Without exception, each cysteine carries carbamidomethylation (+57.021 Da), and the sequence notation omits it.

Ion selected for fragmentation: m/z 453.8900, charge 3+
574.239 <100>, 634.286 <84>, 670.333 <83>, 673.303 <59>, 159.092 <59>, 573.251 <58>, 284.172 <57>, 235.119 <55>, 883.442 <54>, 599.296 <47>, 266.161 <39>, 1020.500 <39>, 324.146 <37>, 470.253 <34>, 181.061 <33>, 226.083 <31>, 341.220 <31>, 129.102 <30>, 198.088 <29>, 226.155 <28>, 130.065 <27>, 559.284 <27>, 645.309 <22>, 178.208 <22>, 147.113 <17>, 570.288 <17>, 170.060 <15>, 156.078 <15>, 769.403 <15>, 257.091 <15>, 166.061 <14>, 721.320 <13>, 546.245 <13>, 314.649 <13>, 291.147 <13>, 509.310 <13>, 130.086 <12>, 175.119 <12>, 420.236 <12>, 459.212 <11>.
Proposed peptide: QNPHNVAEWHK
Probability: 99%
Formula: C60H86N20O17; Calculated monoisotopic mass: 1358.6480 Da; Mass error: +0.1 ppm; Share of listed intensity explained: 67%; Cleavages seen: 9 of 10; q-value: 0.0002; Precursor neutral mass: 1358.648 Da; Residues whose order the peaks leave open: Q1-N2
Fragment annotation: b5-NH3 at 574.239, y5 at 670.333, b6-NH3 at 673.303, imm. W at 159.092, b5-H2O at 573.251, y2 at 284.172, int PH at 235.119, y7 at 883.442, y4 at 599.296, y2-H2O at 266.161, y8 at 1020.500, int WH at 324.146, y3 at 470.253, b2-NH3 at 226.083, y1-H2O at 129.102, y9 2+ at 559.284, y1 at 147.113, y6 at 769.403, y4-H2O 2+ at 291.147, y1-NH3 at 130.086, b4-H2O at 459.212

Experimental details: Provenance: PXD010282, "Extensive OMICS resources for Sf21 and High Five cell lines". Species listed for the study: Spodoptera frugiperda and Trichoplusia ni. Experimental condition: strain: High Five; material: cells; extract: tryptic peptides, high pH reversed-phase prefractionated; method: MaxQuant Andromeda peak list, HCD FTMS. The protease used was trypsin. Peaks come from MaxQuant's processed lists, in which most multiply charged fragments are given as 1+.